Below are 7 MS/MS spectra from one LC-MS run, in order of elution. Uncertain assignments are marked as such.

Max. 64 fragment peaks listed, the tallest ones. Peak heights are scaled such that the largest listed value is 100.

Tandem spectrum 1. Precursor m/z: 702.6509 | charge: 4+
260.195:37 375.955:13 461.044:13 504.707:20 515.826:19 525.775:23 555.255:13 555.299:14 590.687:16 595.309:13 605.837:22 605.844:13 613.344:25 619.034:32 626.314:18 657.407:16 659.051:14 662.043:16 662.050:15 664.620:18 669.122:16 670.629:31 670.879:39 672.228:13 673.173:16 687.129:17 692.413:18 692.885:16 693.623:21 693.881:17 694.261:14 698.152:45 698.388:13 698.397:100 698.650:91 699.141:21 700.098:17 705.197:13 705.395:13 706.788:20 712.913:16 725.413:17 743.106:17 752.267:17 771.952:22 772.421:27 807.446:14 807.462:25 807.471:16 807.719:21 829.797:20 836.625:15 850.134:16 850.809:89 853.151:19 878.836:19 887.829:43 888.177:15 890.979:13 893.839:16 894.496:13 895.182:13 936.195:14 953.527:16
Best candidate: LKPRAEEERRIAAEEKKRLDELK, 0.90
Calculated monoisotopic mass: 2806.5777 Da; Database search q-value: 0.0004; Order not shown by the fragments: L1-E7, I11-A12, A13-E21
Peak assignments:
260.195 37 y2
375.955 13 unassigned
461.044 13 unassigned
504.707 20 unassigned
515.826 19 unassigned
525.775 23 unassigned
555.255 13 unassigned
555.299 14 b9++
590.687 16 unassigned
595.309 13 unassigned
605.837 22 unassigned
605.844 13 unassigned
613.344 25 unassigned
619.034 32 y15+++
626.314 18 unassigned
657.407 16 unassigned
659.051 14 unassigned
662.043 16 unassigned
662.050 15 y16+++
664.620 18 unassigned
669.122 16 unassigned
670.629 31 unassigned
670.879 39 y11-H2O++
672.228 13 unassigned
673.173 16 unassigned
687.129 17 unassigned
692.413 18 unassigned
692.885 16 unassigned
693.623 21 unassigned
693.881 17 unassigned
694.261 14 unassigned
698.152 45 parent-H2O++++
698.388 13 unassigned
698.397 100 parent-NH3++++
698.650 91 parent-NH3++++ iso1
699.141 21 unassigned
700.098 17 unassigned
705.197 13 unassigned
705.395 13 unassigned
706.788 20 unassigned
712.913 16 unassigned
725.413 17 b12++
743.106 17 unassigned
752.267 17 unassigned
771.952 22 y13++
772.421 27 unassigned
807.446 14 b7-NH3
807.462 25 unassigned
807.471 16 unassigned
807.719 21 unassigned
829.797 20 unassigned
836.625 15 unassigned
850.134 16 b21+++
850.809 89 unassigned
853.151 19 unassigned
878.836 19 unassigned
887.829 43 b22+++
888.177 15 unassigned
890.979 13 unassigned
893.839 16 unassigned
894.496 13 unassigned
895.182 13 unassigned
936.195 14 unassigned
953.527 16 unassigned

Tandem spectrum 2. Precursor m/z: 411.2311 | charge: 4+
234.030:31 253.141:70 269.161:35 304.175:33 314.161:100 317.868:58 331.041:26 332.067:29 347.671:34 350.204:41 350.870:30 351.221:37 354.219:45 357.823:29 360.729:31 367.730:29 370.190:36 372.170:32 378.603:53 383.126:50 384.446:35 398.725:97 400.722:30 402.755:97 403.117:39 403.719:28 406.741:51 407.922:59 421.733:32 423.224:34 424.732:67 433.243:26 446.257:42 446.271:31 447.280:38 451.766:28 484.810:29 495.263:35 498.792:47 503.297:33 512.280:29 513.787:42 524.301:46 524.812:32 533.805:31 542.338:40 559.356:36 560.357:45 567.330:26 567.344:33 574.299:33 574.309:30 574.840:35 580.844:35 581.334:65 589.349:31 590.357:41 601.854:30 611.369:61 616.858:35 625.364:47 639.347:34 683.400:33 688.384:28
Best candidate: HPPHIEIQMLKNGK, 0.60
Peak assignments:
234.030 31 unassigned
253.141 70 unassigned
269.161 35 unassigned
304.175 33 a3
314.161 100 b3-H2O
317.868 58 unassigned
331.041 26 unassigned
332.067 29 unassigned
347.671 34 unassigned
350.204 41 unassigned
350.870 30 unassigned
351.221 37 unassigned
354.219 45 unassigned
357.823 29 unassigned
360.729 31 unassigned
367.730 29 unassigned
370.190 36 unassigned
372.170 32 unassigned
378.603 53 unassigned
383.126 50 unassigned
384.446 35 unassigned
398.725 97 unassigned
400.722 30 unassigned
402.755 97 unassigned
403.117 39 unassigned
403.719 28 b7-H2O++
406.741 51 unassigned
407.922 59 unassigned
421.733 32 unassigned
423.224 34 unassigned
424.732 67 unassigned
433.243 26 unassigned
446.257 42 unassigned
446.271 31 y4
447.280 38 unassigned
451.766 28 unassigned
484.810 29 unassigned
495.263 35 unassigned
498.792 47 unassigned
503.297 33 unassigned
512.280 29 unassigned
513.787 42 unassigned
524.301 46 unassigned
524.812 32 unassigned
533.805 31 unassigned
542.338 40 y5-NH3
559.356 36 y5
560.357 45 unassigned
567.330 26 unassigned
567.344 33 unassigned
574.299 33 unassigned
574.309 30 unassigned
574.840 35 unassigned
580.844 35 unassigned
581.334 65 unassigned
589.349 31 unassigned
590.357 41 unassigned
601.854 30 unassigned
611.369 61 unassigned
616.858 35 unassigned
625.364 47 unassigned
639.347 34 unassigned
683.400 33 unassigned
688.384 28 unassigned

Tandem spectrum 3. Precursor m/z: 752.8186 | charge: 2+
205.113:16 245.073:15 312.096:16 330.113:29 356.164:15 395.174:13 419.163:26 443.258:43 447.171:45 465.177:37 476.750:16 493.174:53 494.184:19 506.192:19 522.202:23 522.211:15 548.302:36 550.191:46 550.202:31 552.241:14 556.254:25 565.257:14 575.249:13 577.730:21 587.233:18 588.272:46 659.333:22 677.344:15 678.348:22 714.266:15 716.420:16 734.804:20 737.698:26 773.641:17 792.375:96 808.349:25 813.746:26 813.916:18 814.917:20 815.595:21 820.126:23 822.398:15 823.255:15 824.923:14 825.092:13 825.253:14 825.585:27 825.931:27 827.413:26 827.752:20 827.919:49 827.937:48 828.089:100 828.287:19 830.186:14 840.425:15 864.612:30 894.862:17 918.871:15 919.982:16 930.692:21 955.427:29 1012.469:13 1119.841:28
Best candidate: (pyro)-QMSYGYDEKSAGVS, 0.90
Calculated monoisotopic mass: 1503.6188 Da; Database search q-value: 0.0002; Order not shown by the fragments: Q1-S3, K9-S14
Peak assignments:
205.113 16 unassigned
245.073 15 unassigned
312.096 16 b3-H2O
330.113 29 b3
356.164 15 unassigned
395.174 13 unassigned
419.163 26 unassigned
443.258 43 unassigned
447.171 45 unassigned
465.177 37 unassigned
476.750 16 unassigned
493.174 53 b4
494.184 19 unassigned
506.192 19 unassigned
522.202 23 a5
522.211 15 unassigned
548.302 36 y6
550.191 46 unassigned
550.202 31 b5
552.241 14 unassigned
556.254 25 unassigned
565.257 14 unassigned
575.249 13 unassigned
577.730 21 b10-H2O++
587.233 18 unassigned
588.272 46 y11++
659.333 22 y7-H2O
677.344 15 y7
678.348 22 unassigned
714.266 15 unassigned
716.420 16 unassigned
734.804 20 unassigned
737.698 26 unassigned
773.641 17 unassigned
792.375 96 y8
808.349 25 unassigned
813.746 26 unassigned
813.916 18 unassigned
814.917 20 unassigned
815.595 21 unassigned
820.126 23 unassigned
822.398 15 unassigned
823.255 15 unassigned
824.923 14 unassigned
825.092 13 unassigned
825.253 14 unassigned
825.585 27 unassigned
825.931 27 unassigned
827.413 26 unassigned
827.752 20 unassigned
827.919 49 unassigned
827.937 48 unassigned
828.089 100 unassigned
828.287 19 b7
830.186 14 unassigned
840.425 15 unassigned
864.612 30 unassigned
894.862 17 unassigned
918.871 15 unassigned
919.982 16 unassigned
930.692 21 unassigned
955.427 29 y9
1012.469 13 y10
1119.841 28 unassigned

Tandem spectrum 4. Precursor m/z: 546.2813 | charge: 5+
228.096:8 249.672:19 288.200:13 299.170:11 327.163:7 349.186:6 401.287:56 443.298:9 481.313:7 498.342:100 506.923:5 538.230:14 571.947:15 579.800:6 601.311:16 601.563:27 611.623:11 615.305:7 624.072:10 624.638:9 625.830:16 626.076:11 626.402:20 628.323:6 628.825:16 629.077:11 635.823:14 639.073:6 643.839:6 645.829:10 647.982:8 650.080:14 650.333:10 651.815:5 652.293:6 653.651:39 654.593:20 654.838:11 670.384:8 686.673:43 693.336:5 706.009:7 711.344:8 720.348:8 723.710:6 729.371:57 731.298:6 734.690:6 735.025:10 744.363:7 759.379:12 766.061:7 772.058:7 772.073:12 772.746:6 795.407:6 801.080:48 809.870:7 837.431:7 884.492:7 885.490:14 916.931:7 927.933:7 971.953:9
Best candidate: (ac)-ANVSKKVSWSGRDRDDEEGAPLLR, 0.99
Calculated monoisotopic mass: 2726.3736 Da; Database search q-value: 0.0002; Order not shown by the fragments: A1-N2, W9-R12, R14-D16, L23-R24
Peak assignments:
228.096 8 b2
249.672 19 y4++
288.200 13 y2
299.170 11 a3
327.163 7 b3
349.186 6 unassigned
401.287 56 y3
443.298 9 VSKK internal
481.313 7 y4-NH3
498.342 100 y4
506.923 5 unassigned
538.230 14 unassigned
571.947 15 unassigned
579.800 6 unassigned
601.311 16 unassigned
601.563 27 unassigned
611.623 11 unassigned
615.305 7 b16+++
624.072 10 unassigned
624.638 9 y16+++
625.830 16 unassigned
626.076 11 unassigned
626.402 20 y6
628.323 6 unassigned
628.825 16 unassigned
629.077 11 unassigned
635.823 14 y11++
639.073 6 unassigned
643.839 6 unassigned
645.829 10 unassigned
647.982 8 unassigned
650.080 14 unassigned
650.333 10 unassigned
651.815 5 unassigned
652.293 6 unassigned
653.651 39 y17+++
654.593 20 unassigned
654.838 11 unassigned
670.384 8 b6
686.673 43 y18+++
693.336 5 y12++
706.009 7 unassigned
711.344 8 unassigned
720.348 8 b19+++
723.710 6 unassigned
729.371 57 b13++
731.298 6 unassigned
734.690 6 unassigned
735.025 10 unassigned
744.363 7 unassigned
759.379 12 unassigned
766.061 7 unassigned
772.058 7 unassigned
772.073 12 y20+++
772.746 6 unassigned
795.407 6 unassigned
801.080 48 y21+++
809.870 7 unassigned
837.431 7 unassigned
884.492 7 y8
885.490 14 unassigned
916.931 7 unassigned
927.933 7 y16-NH3++
971.953 9 unassigned

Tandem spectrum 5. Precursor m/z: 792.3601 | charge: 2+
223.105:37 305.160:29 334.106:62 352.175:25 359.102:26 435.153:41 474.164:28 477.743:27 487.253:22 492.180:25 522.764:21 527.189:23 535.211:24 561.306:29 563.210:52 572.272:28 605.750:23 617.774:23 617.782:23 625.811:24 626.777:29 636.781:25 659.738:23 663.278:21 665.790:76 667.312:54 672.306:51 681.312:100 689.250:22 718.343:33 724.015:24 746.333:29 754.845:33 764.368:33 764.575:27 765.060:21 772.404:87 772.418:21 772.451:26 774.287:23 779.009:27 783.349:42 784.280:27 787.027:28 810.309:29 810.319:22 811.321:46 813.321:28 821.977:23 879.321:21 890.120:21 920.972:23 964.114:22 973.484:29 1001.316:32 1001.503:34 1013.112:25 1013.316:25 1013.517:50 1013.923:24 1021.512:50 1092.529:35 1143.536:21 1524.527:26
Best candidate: SMDTGAGSIREAGGAFG, 0.90
Calculated monoisotopic mass: 1582.7046 Da; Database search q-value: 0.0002; Order not shown by the fragments: S1-D3, G7-I9, R10-A15
Peak assignments:
223.105 37 y2
305.160 29 unassigned
334.106 62 b3
352.175 25 unassigned
359.102 26 unassigned
435.153 41 b4
474.164 28 b5-H2O
477.743 27 unassigned
487.253 22 unassigned
492.180 25 b5
522.764 21 unassigned
527.189 23 unassigned
535.211 24 unassigned
561.306 29 unassigned
563.210 52 b6
572.272 28 unassigned
605.750 23 unassigned
617.774 23 unassigned
617.782 23 unassigned
625.811 24 y14++
626.777 29 unassigned
636.781 25 b14-H2O++
659.738 23 unassigned
663.278 21 unassigned
665.790 76 unassigned
667.312 54 unassigned
672.306 51 b15-H2O++
681.312 100 b15++
689.250 22 b8-H2O
718.343 33 unassigned
724.015 24 unassigned
746.333 29 b16-NH3++
754.845 33 b16++
764.368 33 y8
764.575 27 unassigned
765.060 21 unassigned
772.404 87 unassigned
772.418 21 unassigned
772.451 26 unassigned
774.287 23 unassigned
779.009 27 unassigned
783.349 42 parent-H2O++
784.280 27 unassigned
787.027 28 unassigned
810.309 29 unassigned
810.319 22 unassigned
811.321 46 unassigned
813.321 28 unassigned
821.977 23 unassigned
879.321 21 unassigned
890.120 21 unassigned
920.972 23 unassigned
964.114 22 unassigned
973.484 29 unassigned
1001.316 32 unassigned
1001.503 34 unassigned
1013.112 25 unassigned
1013.316 25 unassigned
1013.517 50 unassigned
1013.923 24 unassigned
1021.512 50 y11
1092.529 35 y12
1143.536 21 unassigned
1524.527 26 unassigned

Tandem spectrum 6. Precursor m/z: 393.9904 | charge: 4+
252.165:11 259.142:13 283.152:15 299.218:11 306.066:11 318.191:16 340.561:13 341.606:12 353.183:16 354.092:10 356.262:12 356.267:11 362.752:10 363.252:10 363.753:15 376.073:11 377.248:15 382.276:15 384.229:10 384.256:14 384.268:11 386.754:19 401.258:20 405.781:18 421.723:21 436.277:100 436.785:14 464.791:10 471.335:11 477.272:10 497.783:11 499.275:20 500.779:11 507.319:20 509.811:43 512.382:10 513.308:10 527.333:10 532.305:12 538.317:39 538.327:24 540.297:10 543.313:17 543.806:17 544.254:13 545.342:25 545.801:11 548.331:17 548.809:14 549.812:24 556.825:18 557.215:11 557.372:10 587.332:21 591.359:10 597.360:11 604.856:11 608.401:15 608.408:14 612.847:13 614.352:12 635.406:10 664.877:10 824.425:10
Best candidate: KVGVNGFGRIGRLVT, 0.90
Calculated monoisotopic mass: 1571.9260 Da; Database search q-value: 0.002; Order not shown by the fragments: K1-V4, G8-I10, R12-T15
Peak assignments:
252.165 11 unassigned
259.142 13 unassigned
283.152 15 unassigned
299.218 11 unassigned
306.066 11 unassigned
318.191 16 unassigned
340.561 13 unassigned
341.606 12 unassigned
353.183 16 unassigned
354.092 10 unassigned
356.262 12 unassigned
356.267 11 a4
362.752 10 unassigned
363.252 10 unassigned
363.753 15 unassigned
376.073 11 unassigned
377.248 15 unassigned
382.276 15 unassigned
384.229 10 unassigned
384.256 14 b4
384.268 11 unassigned
386.754 19 unassigned
401.258 20 unassigned
405.781 18 unassigned
421.723 21 unassigned
436.277 100 y8++
436.785 14 unassigned
464.791 10 unassigned
471.335 11 unassigned
477.272 10 unassigned
497.783 11 unassigned
499.275 20 unassigned
500.779 11 unassigned
507.319 20 unassigned
509.811 43 y9++
512.382 10 unassigned
513.308 10 unassigned
527.333 10 y5-H2O
532.305 12 unassigned
538.317 39 unassigned
538.327 24 y10++
540.297 10 unassigned
543.313 17 b11++
543.806 17 unassigned
544.254 13 unassigned
545.342 25 y5
545.801 11 unassigned
548.331 17 unassigned
548.809 14 unassigned
549.812 24 unassigned
556.825 18 unassigned
557.215 11 unassigned
557.372 10 unassigned
587.332 21 unassigned
591.359 10 unassigned
597.360 11 unassigned
604.856 11 unassigned
608.401 15 unassigned
608.408 14 unassigned
612.847 13 b12-NH3++
614.352 12 unassigned
635.406 10 unassigned
664.877 10 y13-NH3++
824.425 10 unassigned

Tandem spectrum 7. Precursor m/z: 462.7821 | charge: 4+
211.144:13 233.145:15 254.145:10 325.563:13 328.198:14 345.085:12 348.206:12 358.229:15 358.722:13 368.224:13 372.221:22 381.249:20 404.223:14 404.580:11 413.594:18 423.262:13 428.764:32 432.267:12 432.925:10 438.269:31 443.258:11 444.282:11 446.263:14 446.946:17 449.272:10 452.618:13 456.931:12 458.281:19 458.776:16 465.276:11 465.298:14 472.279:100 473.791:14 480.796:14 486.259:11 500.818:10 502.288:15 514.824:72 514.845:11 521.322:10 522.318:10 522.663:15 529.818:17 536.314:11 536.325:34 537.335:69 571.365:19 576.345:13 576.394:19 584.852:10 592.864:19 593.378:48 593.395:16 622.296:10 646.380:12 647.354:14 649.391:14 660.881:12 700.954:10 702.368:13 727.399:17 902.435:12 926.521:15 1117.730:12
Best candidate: RMRSVLISLKQAPLVH, 0.90
Calculated monoisotopic mass: 1847.0927 Da; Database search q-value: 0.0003; Order not shown by the fragments: R1-L6, L9-K10, L14-H16
Peak assignments:
211.144 13 unassigned
233.145 15 y4++
254.145 10 unassigned
325.563 13 unassigned
328.198 14 KQA internal
345.085 12 unassigned
348.206 12 unassigned
358.229 15 unassigned
358.722 13 unassigned
368.224 13 y3
372.221 22 b6++
381.249 20 APLV internal
404.223 14 unassigned
404.580 11 unassigned
413.594 18 unassigned
423.262 13 unassigned
428.764 32 b7++
432.267 12 unassigned
432.925 10 unassigned
438.269 31 b11+++
443.258 11 unassigned
444.282 11 unassigned
446.263 14 unassigned
446.946 17 unassigned
449.272 10 unassigned
452.618 13 unassigned
456.931 12 unassigned
458.281 19 parent-H2O++++
458.776 16 unassigned
465.276 11 y4
465.298 14 unassigned
472.279 100 b8++
473.791 14 unassigned
480.796 14 unassigned
486.259 11 unassigned
500.818 10 unassigned
502.288 15 unassigned
514.824 72 unassigned
514.845 11 unassigned
521.322 10 unassigned
522.318 10 unassigned
522.663 15 unassigned
529.818 17 unassigned
536.314 11 y5
536.325 34 unassigned
537.335 69 unassigned
571.365 19 unassigned
576.345 13 unassigned
576.394 19 unassigned
584.852 10 unassigned
592.864 19 b10++
593.378 48 unassigned
593.395 16 unassigned
622.296 10 unassigned
646.380 12 unassigned
647.354 14 y6-NH3
649.391 14 unassigned
660.881 12 unassigned
700.954 10 unassigned
702.368 13 unassigned
727.399 17 unassigned
902.435 12 unassigned
926.521 15 b8-NH3
1117.730 12 unassigned

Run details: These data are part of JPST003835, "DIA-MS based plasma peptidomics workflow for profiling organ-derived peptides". Species: Mus musculus. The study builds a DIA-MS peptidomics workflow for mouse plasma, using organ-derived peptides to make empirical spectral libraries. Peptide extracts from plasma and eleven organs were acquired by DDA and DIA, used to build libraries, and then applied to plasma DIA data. Recorded for this sample: material: kidney; extract: endogenous peptide extract. No protease step here; the peptides were measured undigested. Acquisition was done on timsTOF HT.